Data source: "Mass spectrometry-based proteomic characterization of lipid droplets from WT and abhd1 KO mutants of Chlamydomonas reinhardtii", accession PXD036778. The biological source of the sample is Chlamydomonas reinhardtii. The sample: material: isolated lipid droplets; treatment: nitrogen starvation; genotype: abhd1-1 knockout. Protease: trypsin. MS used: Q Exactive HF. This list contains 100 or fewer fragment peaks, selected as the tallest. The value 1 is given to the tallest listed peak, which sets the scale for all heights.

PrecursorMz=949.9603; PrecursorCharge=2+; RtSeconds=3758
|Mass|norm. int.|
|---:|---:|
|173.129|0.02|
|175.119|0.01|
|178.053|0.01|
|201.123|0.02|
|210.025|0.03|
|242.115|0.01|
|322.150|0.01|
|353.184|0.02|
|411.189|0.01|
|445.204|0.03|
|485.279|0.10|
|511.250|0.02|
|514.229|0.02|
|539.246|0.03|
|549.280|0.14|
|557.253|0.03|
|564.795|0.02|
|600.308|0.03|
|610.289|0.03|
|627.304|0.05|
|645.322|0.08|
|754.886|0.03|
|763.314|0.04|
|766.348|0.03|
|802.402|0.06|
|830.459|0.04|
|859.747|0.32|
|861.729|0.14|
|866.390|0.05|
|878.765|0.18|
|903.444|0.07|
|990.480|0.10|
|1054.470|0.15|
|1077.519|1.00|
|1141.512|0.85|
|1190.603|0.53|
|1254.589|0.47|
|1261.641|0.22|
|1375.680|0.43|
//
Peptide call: SLSTANAISSTTTDGGLM(+15.99)R (probable, 90%)
Mass error: +0.5 ppm
Matched intensity: 80%
Bonds covered: 8 of 18
Source protein: Uncharacterized protein (CHLRE_16g680250v5, A0A2K3CV38)
Organism: Chlamydomonas reinhardtii
Residues the ladder does not order: S1-L2, S3-A7, S10-T11, T12-D14, G15-L17
Assigned peaks:
ion	m/z
y1	175.119
y2	322.150
y5	549.280
y8	866.390
y10	1054.470
y11	1141.512
y12	1254.589
b2	201.123
b7	645.322
y5-CH4SO	485.279
y6-CH4SO	600.308
y8-CH4SO	802.402
y10-CH4SO	990.480
y11-CH4SO	1077.519
y12-CH4SO	1190.603
y13-CH4SO	1261.641
y14-CH4SO	1375.680
b6-NH3	557.253
b7-H2O	627.304
a2	173.129